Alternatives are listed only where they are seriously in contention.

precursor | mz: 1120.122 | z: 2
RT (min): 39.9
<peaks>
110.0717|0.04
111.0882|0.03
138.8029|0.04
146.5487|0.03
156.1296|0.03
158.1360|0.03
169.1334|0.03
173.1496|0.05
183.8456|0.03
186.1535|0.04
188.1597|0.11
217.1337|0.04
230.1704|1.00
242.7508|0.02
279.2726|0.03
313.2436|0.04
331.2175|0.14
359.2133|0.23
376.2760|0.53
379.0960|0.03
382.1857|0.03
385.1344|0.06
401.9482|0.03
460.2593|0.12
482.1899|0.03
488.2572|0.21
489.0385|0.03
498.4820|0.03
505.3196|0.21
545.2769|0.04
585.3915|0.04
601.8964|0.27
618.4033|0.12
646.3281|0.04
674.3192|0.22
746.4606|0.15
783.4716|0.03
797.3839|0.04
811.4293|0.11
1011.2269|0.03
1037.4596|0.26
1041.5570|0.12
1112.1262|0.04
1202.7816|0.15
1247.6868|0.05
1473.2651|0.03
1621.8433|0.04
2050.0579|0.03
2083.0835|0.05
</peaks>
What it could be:
1) (tmt)-EEGEFTDK(tmt)VQIEK(tmt) (very high)
Elemental formula: C91[13C]12H166N19[15N]3O32
Calculated monoisotopic mass: 2238.2352 Da
Backbone bonds with an ion: 9 of 12
Measured neutral mass: 2238.229 Da
Order not fixed by the main ion series: F5-D7, K8-V9
Matched peaks:
m/z 376.2760: y1
m/z 505.3196: y2
m/z 618.4033: y3
m/z 746.4606: y4
m/z 1202.7816: y6
m/z 601.8964: y6^2+
m/z 783.4716: y9^2+
m/z 359.2133: b1
m/z 488.2572: b2
m/z 545.2769: b3
m/z 674.3192: b4
m/z 1037.4596: b7
m/z 1621.8433: b10
m/z 811.4293: b10^2+
m/z 331.2175: a1
m/z 460.2593: a2
m/z 646.3281: a4
m/z 585.3915: K(tmt)VQ internal
m/z 230.1704: cleaved tag

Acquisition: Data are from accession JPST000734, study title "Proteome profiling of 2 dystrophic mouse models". Taxonomy: Mus musculus. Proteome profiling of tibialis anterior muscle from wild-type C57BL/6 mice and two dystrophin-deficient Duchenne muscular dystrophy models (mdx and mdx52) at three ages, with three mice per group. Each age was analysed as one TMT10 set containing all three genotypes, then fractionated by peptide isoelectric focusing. Conditions of this sample: strain: C57BL/6 background; material: tibialis anterior muscle; health: mixed: healthy and Duchenne muscular dystrophy models; time: 80 weeks of age; multiplexed genotypes: wild type, mdx, mdx52 (3 mice each); fraction: IEF fraction 34. enzyme=trypsin. Which instrument and fragmentation? Q Exactive and HCD.